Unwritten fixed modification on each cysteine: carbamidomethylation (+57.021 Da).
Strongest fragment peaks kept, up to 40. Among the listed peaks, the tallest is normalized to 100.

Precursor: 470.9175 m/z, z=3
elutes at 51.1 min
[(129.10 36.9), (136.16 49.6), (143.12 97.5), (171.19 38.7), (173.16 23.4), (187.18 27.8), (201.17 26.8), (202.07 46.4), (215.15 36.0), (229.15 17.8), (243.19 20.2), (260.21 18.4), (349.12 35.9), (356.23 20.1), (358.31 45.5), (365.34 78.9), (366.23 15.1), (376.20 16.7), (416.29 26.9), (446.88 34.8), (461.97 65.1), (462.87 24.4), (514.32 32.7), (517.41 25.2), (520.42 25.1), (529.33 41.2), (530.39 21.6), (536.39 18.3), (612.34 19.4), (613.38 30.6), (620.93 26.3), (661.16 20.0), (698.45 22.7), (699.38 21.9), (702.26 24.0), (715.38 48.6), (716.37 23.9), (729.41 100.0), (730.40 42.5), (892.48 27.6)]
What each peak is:
517.41  y(4)
729.41  y(6) +PD
365.34  y(6)++
892.48  y(7) +Y
446.88  y(7)++
520.42  y(8)++ +F
620.93  y(10)++ +SN
171.19  b(2) +GL
260.21  b(5)++ +SNF
356.23  y(6)-H2O++
143.12  a(2)
136.16  imm(Y)
730.40  y(6) isotope
Proposed sequence: GLSNFYPDLTKR (strong)
Modified residues: none | Molecular formula: C64H99N17O19 | Precursor error: +0.3 ppm | Explained intensity: 43% | Backbone bonds with an ion: 5 of 11 | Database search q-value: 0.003 | Source protein: Syntaxin-binding protein 5-like (Stxbp5l, Q5DQR4) | Protein positions: 709-720 | Taxon: Mus musculus | Observed mass: 1409.731 Da

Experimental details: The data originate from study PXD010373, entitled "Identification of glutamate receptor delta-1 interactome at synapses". The biological material was derived from Mus musculus. Proteins were proteolysed with trypsin. Instrument: Orbitrap Fusion Lumos (fragmentation by HCD). The fragment scans are low resolution (about ±0.5 m/z).